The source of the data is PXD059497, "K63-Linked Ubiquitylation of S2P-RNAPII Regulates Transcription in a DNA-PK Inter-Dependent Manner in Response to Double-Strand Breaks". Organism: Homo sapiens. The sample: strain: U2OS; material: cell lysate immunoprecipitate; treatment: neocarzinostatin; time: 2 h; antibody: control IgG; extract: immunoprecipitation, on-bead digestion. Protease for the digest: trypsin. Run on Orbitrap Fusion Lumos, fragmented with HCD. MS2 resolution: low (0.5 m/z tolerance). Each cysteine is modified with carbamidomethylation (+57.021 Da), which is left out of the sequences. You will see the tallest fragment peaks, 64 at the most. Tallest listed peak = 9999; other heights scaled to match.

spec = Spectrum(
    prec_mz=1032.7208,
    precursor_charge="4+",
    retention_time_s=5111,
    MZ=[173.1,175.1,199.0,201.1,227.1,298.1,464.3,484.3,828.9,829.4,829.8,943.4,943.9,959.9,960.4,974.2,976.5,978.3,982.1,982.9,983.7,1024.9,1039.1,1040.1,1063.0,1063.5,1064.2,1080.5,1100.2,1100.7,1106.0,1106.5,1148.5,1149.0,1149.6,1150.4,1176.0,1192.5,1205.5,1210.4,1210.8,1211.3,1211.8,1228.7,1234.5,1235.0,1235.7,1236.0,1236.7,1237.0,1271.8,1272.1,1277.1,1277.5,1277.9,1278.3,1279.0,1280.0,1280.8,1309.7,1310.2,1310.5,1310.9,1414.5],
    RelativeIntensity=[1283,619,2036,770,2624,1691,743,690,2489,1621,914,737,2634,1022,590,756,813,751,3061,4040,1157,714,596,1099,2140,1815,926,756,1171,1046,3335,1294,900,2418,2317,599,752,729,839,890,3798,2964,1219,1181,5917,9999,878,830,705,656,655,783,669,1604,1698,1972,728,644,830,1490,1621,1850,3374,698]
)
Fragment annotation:
175.1 y1
464.3 y4
828.9 y14²⁺
959.9 y16²⁺
1080.5 y18²⁺
1414.5 y25²⁺
943.9 y25³⁺
982.1 y26³⁺
1063.0 y29³⁺
1106.0 y30³⁺
1210.8 y33³⁺
1234.5 y34³⁺
1277.5 y35³⁺
1309.7 y36³⁺
201.1 b2
298.1 b3
1106.5 y9-NH3
173.1 a2
Candidate peptides:
  AEPEAGEEQAGDDRDSGGPVLQFDYEAVANRLFEMASR picked at isotope +1: good
Modified residues: none; Monoisotopic mass: 4125.8610 Da; Matched intensity: 35%; Cleavages seen: 13 of 37; Source protein: Ribosomal RNA processing protein 1 homolog A (RRP1, P56182); Order not fixed by the main ion series: A1-E2, G6-E8, A10-D12, R14-V20, L21-Q22, F23-D24, Y25-E34, M35-S37